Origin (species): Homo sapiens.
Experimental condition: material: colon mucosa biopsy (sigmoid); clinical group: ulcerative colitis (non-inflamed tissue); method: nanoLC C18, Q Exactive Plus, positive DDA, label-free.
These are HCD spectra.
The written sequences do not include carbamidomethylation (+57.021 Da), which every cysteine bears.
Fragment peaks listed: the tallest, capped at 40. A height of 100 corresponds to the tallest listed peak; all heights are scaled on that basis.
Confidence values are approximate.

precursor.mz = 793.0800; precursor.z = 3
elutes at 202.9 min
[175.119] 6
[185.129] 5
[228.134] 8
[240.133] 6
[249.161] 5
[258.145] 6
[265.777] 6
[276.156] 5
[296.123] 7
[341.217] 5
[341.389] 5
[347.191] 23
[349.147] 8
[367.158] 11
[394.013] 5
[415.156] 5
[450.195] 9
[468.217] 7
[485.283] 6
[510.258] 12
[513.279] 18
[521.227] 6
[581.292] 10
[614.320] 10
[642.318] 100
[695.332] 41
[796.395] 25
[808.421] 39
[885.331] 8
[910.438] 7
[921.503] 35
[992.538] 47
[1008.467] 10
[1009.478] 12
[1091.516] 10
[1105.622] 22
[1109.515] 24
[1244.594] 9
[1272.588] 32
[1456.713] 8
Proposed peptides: {"RDAGIEPGPDTYLALLNAYAEK": "high, 90%"}
Mods: none | Share of listed intensity explained: 85% | Species: Homo sapiens | Precursor neutral mass: 2376.218 Da | Order not shown by the fragments: R1-I5, P7-G8, P9-D10, E21-K22
Identified fragments: 642.318 [b6], 992.538 [y9], 695.332 [y6], 808.421 [y7], 921.503 [y8], 1272.588 [b12], 796.395 [b8], 1109.515 [b11], 347.191 [y3], 1105.622 [y10], 513.279 [b5], 1009.478 [b10+i], 510.258 [y4], 367.158 [PGPD internal], 1091.516 [b11-H2O], 1008.467 [b10], 581.292 [y5], 1244.594 [a12], 1456.713 [b14], 349.147 [NAY internal], 228.134 [LN internal], 485.283 [a5], 258.145 [y2-H2O], 185.129 [LA internal], 276.156 [y2], 341.217 [LLN internal]